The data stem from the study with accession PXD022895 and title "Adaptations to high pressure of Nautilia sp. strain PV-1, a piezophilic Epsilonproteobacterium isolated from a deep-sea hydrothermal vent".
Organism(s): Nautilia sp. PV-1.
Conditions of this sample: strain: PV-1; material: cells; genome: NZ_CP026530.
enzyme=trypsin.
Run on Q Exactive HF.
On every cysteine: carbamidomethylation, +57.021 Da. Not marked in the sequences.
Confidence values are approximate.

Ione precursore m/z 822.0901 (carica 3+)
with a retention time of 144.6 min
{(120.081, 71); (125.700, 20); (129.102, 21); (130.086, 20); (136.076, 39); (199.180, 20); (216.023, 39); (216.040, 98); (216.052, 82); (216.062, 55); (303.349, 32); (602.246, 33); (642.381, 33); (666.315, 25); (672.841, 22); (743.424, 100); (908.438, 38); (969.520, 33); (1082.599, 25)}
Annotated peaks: 129.102 (y1-H2O), 130.086 (y1-NH3), 602.246 (internal-PEIM[+15.9949]D), 642.381 (b6), 666.315 (y6), 672.841 (b12(2+)), 743.424 (b7), 908.438 (y8), 969.520 (b9), 1082.599 (b10)
Possible peptides: {"KGELTITPEIM[+15.9949]DVILESVDAM[+15.9949]K": "fairly confident, 90%"}
Formula: C106H182N24O38S2
Error: -0.1 ppm
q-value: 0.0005